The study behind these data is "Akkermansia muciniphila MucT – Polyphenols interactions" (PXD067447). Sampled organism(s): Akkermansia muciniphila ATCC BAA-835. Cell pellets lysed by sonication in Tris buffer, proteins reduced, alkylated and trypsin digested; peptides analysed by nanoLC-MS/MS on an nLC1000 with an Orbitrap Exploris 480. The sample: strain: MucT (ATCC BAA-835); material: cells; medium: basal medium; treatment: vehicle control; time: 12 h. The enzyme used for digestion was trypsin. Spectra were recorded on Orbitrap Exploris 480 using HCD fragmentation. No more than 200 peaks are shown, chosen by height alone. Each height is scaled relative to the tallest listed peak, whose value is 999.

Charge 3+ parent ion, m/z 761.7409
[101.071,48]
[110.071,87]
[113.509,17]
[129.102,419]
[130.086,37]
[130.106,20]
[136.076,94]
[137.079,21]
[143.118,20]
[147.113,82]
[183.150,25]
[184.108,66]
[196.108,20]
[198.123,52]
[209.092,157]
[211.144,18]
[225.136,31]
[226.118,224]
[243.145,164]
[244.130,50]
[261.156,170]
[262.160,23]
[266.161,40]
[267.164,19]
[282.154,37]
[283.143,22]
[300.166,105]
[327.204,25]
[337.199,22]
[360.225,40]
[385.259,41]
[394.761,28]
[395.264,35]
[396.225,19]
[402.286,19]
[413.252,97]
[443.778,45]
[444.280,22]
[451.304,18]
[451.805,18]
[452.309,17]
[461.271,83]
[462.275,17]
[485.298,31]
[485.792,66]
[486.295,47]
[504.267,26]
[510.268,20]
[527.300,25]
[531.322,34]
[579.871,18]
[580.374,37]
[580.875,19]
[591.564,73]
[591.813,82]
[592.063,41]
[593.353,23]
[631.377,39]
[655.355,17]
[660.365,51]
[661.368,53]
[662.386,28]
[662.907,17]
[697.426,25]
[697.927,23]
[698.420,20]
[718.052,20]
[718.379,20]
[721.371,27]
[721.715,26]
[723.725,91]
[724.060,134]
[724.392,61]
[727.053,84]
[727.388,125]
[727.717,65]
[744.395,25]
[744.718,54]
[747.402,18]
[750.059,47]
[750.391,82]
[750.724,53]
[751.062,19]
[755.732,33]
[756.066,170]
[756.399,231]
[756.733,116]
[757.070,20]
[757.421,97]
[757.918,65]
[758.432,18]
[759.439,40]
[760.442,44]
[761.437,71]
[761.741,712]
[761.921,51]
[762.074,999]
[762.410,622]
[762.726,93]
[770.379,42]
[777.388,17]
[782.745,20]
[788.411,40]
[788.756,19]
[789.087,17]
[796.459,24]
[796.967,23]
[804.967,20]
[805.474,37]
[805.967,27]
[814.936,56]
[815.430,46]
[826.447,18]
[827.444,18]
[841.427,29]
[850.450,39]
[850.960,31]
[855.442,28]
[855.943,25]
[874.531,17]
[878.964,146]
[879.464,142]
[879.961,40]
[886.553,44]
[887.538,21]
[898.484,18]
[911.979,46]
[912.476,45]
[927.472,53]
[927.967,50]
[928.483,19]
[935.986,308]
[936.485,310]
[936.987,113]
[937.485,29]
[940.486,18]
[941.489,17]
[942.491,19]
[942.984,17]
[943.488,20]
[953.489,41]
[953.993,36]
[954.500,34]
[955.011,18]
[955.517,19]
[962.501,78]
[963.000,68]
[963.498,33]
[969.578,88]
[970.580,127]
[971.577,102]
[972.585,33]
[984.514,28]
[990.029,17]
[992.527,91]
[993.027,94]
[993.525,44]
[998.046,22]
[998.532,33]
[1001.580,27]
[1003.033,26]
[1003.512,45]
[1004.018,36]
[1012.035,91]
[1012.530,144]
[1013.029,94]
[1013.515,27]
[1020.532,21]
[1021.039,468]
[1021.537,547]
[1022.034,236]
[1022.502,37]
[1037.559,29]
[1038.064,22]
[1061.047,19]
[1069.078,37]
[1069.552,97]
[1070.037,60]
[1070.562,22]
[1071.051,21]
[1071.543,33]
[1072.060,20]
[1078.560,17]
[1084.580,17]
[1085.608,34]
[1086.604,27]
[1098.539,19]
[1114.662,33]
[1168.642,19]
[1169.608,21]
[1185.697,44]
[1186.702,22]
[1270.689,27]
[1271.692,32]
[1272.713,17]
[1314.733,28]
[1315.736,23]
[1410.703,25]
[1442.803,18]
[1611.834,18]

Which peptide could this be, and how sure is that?
  NKGINGADAQEALDRVGITVNK [high, 99%]

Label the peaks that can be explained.
101.071 [Imm-Q] | 129.102 [y1-H2O+] | 130.086 [y1-NH3+] | 130.106 [y1-H2O+ isotope] | 147.113 [y1+] | 198.123 [b4-H2O++] | 225.136 [b2-H2O+] | 226.118 [b2-NH3+] | 243.145 [b2+] | 244.130 [y2-NH3+] | 261.156 [y2+] | 262.160 [y2+ isotope] | 282.154 [b3-H2O+] | 283.143 [b3-NH3+] | 300.166 [b3+] | 360.225 [y3+] | 385.259 [a4+] | 396.225 [b4-NH3+] | 413.252 [b4+] | 443.778 [y8++] | 444.280 [y8++ isotope] | 461.271 [y4+] | 462.275 [y4+ isotope] | 510.268 [b5-NH3+] | 527.300 [b5+] | 593.353 [y11++] | 631.377 [y6+] | 655.355 [b7+] | 723.725 [y21+++] | 724.060 [y21+++ isotope] | 724.392 [y21+++ 2nd isotope] | 755.732 [prec-H2O+++] | 756.066 [prec-NH3+++] | 756.399 [prec-NH3+++ isotope] | 756.733 [prec-NH3+++ 2nd isotope] | 757.070 [prec-NH3+++ 3rd isotope] | 757.421 [y14++] | 757.918 [y14++ isotope] | 761.741 [prec+++] | 762.074 [prec+++ isotope] | 762.410 [prec+++ 2nd isotope] | 770.379 [b8+] | 777.388 [b15++] | 814.936 [y15++] | 815.430 [y15++ isotope] | 841.427 [b9+] | 850.450 [y16++] | 850.960 [y16++ isotope] | 855.442 [b17++] | 855.943 [b17++ isotope] | 878.964 [y17++] | 879.464 [y17++ isotope] | 879.961 [y17++ 2nd isotope] | 886.553 [y8+] | 911.979 [b18++] | 912.476 [b18++ isotope] | 927.472 [y18-NH3++] | 927.967 [y18-NH3++ isotope] | 935.986 [y18++] | 936.485 [y18++ isotope] | 936.987 [y18++ 2nd isotope] | 937.485 [y18++ 3rd isotope] | 953.489 [b19-H2O++] | 953.993 [b19-H2O++ isotope] | 954.500 [b19-H2O++ 2nd isotope] | 962.501 [b19++] | 963.000 [b19++ isotope] | 963.498 [b19++ 2nd isotope] | 992.527 [y19++] | 993.027 [y19++ isotope] | 993.525 [y19++ 2nd isotope] | 1001.580 [y9+] | 1003.033 [b20-H2O++] | 1003.512 [b20-NH3++] | 1004.018 [b20-NH3++ isotope] | 1012.035 [b20++] | 1012.530 [y20-NH3++] | 1013.029 [y20-NH3++ isotope] | 1021.039 [y20++] | 1021.537 [y20++ isotope] | 1022.034 [y20++ 2nd isotope] | 1114.662 [y10+] | 1185.697 [y11+] | 1186.702 [y11+ isotope] | 1314.733 [y12+] | 1315.736 [y12+ isotope] | 1442.803 [y13+] | 1611.834 [y15-NH3+]
Likely interfering peptide: HKAPIKLITGVYAQSYGQDPLVEEVRK/4 at m/z 760.67, with 266.161 [b2+] | 337.199 [b3+] | 402.286 [y3+] | 531.322 [y4+] | 660.365 [y5+] | 759.439 [y6+] | 969.578 [y8+]